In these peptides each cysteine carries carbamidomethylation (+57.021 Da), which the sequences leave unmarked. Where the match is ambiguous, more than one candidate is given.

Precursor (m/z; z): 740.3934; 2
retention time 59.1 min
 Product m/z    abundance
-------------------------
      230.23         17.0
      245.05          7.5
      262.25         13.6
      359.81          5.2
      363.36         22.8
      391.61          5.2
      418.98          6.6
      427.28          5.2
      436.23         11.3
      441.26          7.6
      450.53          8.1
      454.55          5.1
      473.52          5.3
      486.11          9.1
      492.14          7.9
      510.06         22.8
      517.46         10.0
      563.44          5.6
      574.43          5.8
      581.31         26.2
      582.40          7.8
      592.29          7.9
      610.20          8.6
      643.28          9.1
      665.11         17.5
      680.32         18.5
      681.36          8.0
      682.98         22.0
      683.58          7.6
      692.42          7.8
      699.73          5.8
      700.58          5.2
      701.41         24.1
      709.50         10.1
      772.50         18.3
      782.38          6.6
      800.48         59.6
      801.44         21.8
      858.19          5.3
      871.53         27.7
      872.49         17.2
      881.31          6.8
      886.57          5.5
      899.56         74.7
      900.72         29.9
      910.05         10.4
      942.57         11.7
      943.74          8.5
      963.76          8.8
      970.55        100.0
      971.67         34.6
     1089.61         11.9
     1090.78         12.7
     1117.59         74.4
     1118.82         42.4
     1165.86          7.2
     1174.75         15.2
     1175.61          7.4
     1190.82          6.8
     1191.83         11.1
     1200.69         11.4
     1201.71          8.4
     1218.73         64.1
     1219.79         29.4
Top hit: GTRTTPSVVAFTKD, confident, 99%
Modifications: none
Monoisotopic mass: 1478.7729 Da
Error: -0.4 ppm
Cleavages seen: 7 of 13
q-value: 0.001
Source protein: Iron-sulfur cluster biogenesis chaperone, mitochondrial (ssc1, P22774)
Cleavage: one end was not made by the enzyme
Residues the ladder does not order: G1-T5, P6-S7, K13-D14
Fragment annotation:
- b10, 970.55
- b9, 899.56
- b11, 1117.59
- b12, 1218.73
- b8, 800.48
- b10 iso1, 971.67
- b9 iso1, 900.72
- b12 iso1, 1219.79
- a9, 871.53
- y5, 581.31
- b7, 701.41
- y3, 363.36
- b8 iso1, 801.44
- y6, 680.32
- a8, 772.50
- y2, 262.25
- a11, 1089.61
- a10, 942.57
- b12-H2O, 1200.69
- b5, 517.46
- b9++, 450.53
- y6 iso1, 681.36
- y5 iso1, 582.40
- b8-H2O, 782.38
- y11-H2O++, 574.43
- y5-H2O, 563.44

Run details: organism=Schizosaccharomyces pombe OY26. Recorded for this sample: strain: oy26; material: whole cell lysate; extract: in-gel digest with GluC. Enzyme used for proteolysis: Glu-C. Precursors were fragmented using CID; instrument: LTQ Orbitrap Elite. Fragment masses are of low resolution, good to about 0.5 m/z.